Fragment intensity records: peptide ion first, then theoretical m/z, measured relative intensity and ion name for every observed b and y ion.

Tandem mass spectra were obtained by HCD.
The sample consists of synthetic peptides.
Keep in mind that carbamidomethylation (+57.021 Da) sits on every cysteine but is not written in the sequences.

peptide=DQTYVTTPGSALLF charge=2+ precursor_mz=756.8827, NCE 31
1) mz[704.398]=100 = y7
2) mz[244.093]=82 = b2
3) mz[279.170]=61 = y2
4) mz[345.140]=54 = b3
5) mz[166.086]=32 = y1
6) mz[607.272]=31 = b5
7) mz[508.204]=24 = b4
8) mz[809.368]=19 = b7
9) mz[1121.511]=19 = b11
10) mz[805.445]=14 = y8
11) mz[708.320]=12 = b6
12) mz[1234.595]=6 = b12
13) mz[963.442]=5 = b9
14) mz[1269.672]=5 = y12

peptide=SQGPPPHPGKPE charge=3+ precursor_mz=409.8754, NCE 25
1) mz[506.764]=100 = y10^2+
2) mz[858.447]=41 = y8
3) mz[216.098]=36 = b2
4) mz[429.727]=32 = y8^2+
5) mz[527.282]=31 = y5
6) mz[478.253]=24 = y9^2+
7) mz[245.113]=21 = y2
8) mz[761.394]=18 = y7
9) mz[430.230]=15 = y4
10) mz[264.145]=6 = y5^2+
11) mz[273.119]=5 = b3
12) mz[381.201]=5 = y7^2+
13) mz[664.341]=5 = y6
14) mz[332.674]=3 = y6^2+
15) mz[373.208]=1 = y3

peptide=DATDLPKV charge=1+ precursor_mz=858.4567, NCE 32
1) mz[343.234]=100 = y3
2) mz[403.146]=35 = b4
3) mz[246.181]=20 = y2
4) mz[187.071]=19 = b2
5) mz[456.318]=12 = y4
6) mz[288.119]=9 = b3
7) mz[516.230]=7 = b5
8) mz[571.345]=3 = y5
9) mz[672.393]=3 = y6
10) mz[743.430]=3 = y7
11) mz[613.283]=1 = b6

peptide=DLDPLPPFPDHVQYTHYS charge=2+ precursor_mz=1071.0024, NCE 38
1) mz[344.145]=100 = b3
2) mz[441.198]=88 = b4
3) mz[229.118]=58 = b2
4) mz[406.172]=49 = y3
5) mz[1034.469]=24 = y8
6) mz[794.365]=21 = y13^2+
7) mz[1246.549]=21 = y10
8) mz[269.113]=13 = y2
9) mz[507.220]=13 = y4
10) mz[798.342]=13 = y6
11) mz[623.778]=10 = y10^2+
12) mz[670.283]=10 = y5
13) mz[897.410]=8 = y7
14) mz[1490.670]=5 = y12
15) mz[697.312]=4 = y11^2+
16) mz[745.839]=4 = y12^2+
17) mz[1393.617]=3 = y11
18) mz[1587.723]=3 = y13

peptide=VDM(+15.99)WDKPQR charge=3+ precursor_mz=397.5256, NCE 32
1) mz[400.230]=100 = y3
2) mz[528.325]=64 = y4
3) mz[643.352]=49 = y5
4) mz[829.432]=32 = y6
5) mz[415.219]=26 = y6^2+
6) mz[175.119]=24 = y1
7) mz[546.251]=24 = y8^2+
8) mz[488.737]=17 = y7^2+
9) mz[215.103]=8 = b2
10) mz[264.666]=7 = y4^2+
11) mz[303.178]=7 = y2
12) mz[200.619]=6 = y3^2+
13) mz[322.180]=4 = y5^2+
14) mz[362.138]=2 = b3

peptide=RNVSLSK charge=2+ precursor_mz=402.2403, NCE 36
1) mz[457.252]=100 = b4
2) mz[147.113]=84 = y1
3) mz[570.336]=47 = b5
4) mz[234.145]=46 = y2
5) mz[370.220]=40 = b3
6) mz[271.151]=23 = b2
7) mz[657.368]=19 = b6
8) mz[229.130]=8 = b4^2+
9) mz[434.261]=3 = y4

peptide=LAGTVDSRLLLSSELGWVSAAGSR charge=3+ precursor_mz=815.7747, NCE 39
1) mz[890.448]=100 = y9
2) mz[548.279]=94 = y6
3) mz[647.347]=77 = y7
4) mz[833.426]=41 = y8
5) mz[175.119]=37 = y1
6) mz[185.128]=33 = b2
7) mz[1003.532]=31 = y10
8) mz[1026.594]=24 = b10
9) mz[461.247]=23 = y5
10) mz[945.016]=22 = y18^2+
11) mz[390.210]=17 = y4
12) mz[800.426]=17 = b8
13) mz[242.150]=15 = b3
14) mz[913.510]=15 = b9
15) mz[1131.098]=14 = y22^2+
16) mz[1442.785]=14 = b14
17) mz[319.172]=12 = y3
18) mz[1306.639]=12 = y13
19) mz[1139.678]=10 = b11
20) mz[1612.891]=9 = b16
21) mz[1002.529]=8 = y19^2+
22) mz[1219.607]=8 = y12
23) mz[343.198]=7 = b4
24) mz[1052.063]=6 = y20^2+
25) mz[262.151]=5 = y2
26) mz[1166.616]=5 = y23^2+
27) mz[457.259]=4 = b9^2+
28) mz[1226.710]=4 = b12
29) mz[1419.723]=4 = y14
30) mz[513.801]=3 = b10^2+
31) mz[570.343]=3 = b11^2+
32) mz[1102.587]=3 = y21^2+
33) mz[1313.742]=3 = b13
34) mz[823.449]=2 = y16^2+